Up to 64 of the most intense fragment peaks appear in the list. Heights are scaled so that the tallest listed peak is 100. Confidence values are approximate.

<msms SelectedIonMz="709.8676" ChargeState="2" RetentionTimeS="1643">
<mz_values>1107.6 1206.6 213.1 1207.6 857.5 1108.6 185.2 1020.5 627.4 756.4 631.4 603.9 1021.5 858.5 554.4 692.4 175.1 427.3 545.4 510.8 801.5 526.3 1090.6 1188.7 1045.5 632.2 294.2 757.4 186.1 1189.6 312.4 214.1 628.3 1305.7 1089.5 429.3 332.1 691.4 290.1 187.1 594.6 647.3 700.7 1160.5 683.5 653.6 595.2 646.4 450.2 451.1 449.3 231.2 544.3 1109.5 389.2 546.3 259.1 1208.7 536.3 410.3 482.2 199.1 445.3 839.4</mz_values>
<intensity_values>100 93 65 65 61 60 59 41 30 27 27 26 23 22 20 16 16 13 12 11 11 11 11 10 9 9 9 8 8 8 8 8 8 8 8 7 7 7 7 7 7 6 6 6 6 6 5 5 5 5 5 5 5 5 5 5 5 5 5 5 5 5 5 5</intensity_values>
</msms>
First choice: IVVSYTETVHDR, 0.99
Theoretical neutral mass: 1417.7201 Da; Error: +0.4 ppm; Explained intensity: 79%; Cleavages seen: 11 of 11; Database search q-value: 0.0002
Ions assigned: 175.1 y(1); 290.1 y(2); 427.3 y(3); 526.3 y(4); 627.4 y(5); 756.4 y(6); 857.5 y(7); 429.3 y(7)^2+; 1020.5 y(8); 510.8 y(8)^2+; 1107.6 y(9); 554.4 y(9)^2+; 1206.6 y(10); 603.9 y(10)^2+; 1305.7 y(11); 213.1 b(2); 312.4 b(3); 410.3 y(3)-17; 839.4 y(7)-18; 1089.5 y(9)-18; 1090.6 y(9)-17; 1188.7 y(10)-18; 294.2 b(3)-18; 544.3 b(5)-18; 646.4 b(6)-17; 185.2 a(2); 545.4 y(9)-18^2+ or b(5)-17; 628.3 y(5) isotope; 757.4 y(6) isotope; 858.5 y(7) isotope; 1021.5 y(8) isotope; 1108.6 y(9) isotope; 1207.6 y(10) isotope

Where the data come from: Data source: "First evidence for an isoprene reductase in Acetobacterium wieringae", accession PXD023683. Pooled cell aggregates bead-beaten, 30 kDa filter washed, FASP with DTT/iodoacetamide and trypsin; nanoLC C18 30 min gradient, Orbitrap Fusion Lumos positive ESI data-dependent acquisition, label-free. Sample conditions: organism: enrichment culture (Acetobacterium wieringae and Comamonas sp.); material: cells; medium: H2/bicarbonate minimal medium; treatment: no isoprene; time: 10 days. Protease: trypsin. Instrument and fragmentation method: Orbitrap Fusion Lumos, HCD. The fragment scans are low resolution (about ±0.5 m/z).